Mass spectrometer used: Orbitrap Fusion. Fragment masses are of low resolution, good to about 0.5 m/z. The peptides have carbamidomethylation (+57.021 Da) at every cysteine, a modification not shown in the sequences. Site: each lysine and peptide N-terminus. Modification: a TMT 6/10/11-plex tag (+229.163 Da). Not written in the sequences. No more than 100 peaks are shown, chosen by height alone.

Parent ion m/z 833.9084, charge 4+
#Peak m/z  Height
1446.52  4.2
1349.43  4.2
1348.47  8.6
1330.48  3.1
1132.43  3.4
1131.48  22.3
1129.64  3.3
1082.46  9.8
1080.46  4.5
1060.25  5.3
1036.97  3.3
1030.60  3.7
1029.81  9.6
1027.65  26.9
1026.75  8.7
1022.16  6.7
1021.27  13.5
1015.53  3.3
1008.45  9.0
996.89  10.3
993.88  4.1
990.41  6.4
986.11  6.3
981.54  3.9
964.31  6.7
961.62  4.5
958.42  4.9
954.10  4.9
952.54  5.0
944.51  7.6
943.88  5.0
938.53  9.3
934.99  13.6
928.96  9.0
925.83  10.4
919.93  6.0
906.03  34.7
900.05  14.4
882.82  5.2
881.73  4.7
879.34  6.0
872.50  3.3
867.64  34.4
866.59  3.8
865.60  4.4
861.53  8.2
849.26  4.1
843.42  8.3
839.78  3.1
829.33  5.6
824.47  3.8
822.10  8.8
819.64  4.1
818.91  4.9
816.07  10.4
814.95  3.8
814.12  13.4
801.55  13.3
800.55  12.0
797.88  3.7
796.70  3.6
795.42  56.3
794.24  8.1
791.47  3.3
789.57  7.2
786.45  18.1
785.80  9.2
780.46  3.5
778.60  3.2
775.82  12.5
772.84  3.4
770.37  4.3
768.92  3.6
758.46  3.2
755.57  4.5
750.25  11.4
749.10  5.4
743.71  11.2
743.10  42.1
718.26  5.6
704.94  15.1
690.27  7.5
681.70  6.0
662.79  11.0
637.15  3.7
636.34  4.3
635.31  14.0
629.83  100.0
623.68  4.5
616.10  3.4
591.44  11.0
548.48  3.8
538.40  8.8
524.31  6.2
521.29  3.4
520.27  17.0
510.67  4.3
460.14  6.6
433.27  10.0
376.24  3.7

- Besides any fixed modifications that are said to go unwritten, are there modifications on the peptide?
  The answer is yes: phosphorylation on S13.

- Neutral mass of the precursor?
  Neutral mass = 4 × (m/z − 1.00728) = 3331.604 Da.

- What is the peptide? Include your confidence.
  DDEEKPKIEDVGS(ph)DEEDDSGK
How sure: 0.99

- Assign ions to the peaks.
  376.24 = y(1), 433.27 = y(2), 460.14 = b(2), 520.27 = y(3), 521.29 = y(3) 13C, 538.40 = b(5)(2+), 629.83 = b(10)(3+), 635.31 = y(4), 636.34 = y(4) 13C, 662.79 = b(11)(3+), 704.94 = b(13)-98(3+), 718.26 = b(4), 743.10 = b(14)-98(3+), 750.25 = y(5), 775.82 = b(14)(3+), 822.10 = b(8)(2+), 867.64 = b(17)-98(3+), 879.34 = y(6), 906.03 = b(18)-98(3+), 934.99 = b(10)-18(2+) or b(19)-98(3+), 938.53 = b(18)(3+), 990.41 = y(7)-18, 996.89 = y(20)(3+), 1008.45 = y(7), 1129.64 = y(16)(2+), 1348.47 = y(11)-98, 1349.43 = y(11)-98 13C, 1446.52 = y(11)

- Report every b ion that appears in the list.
  b2, b4, b5, b8, b10, b11, b14 and b18.

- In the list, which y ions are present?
  y1, y2, y3, y4, y5, y6, y7, y11, y16 and y20.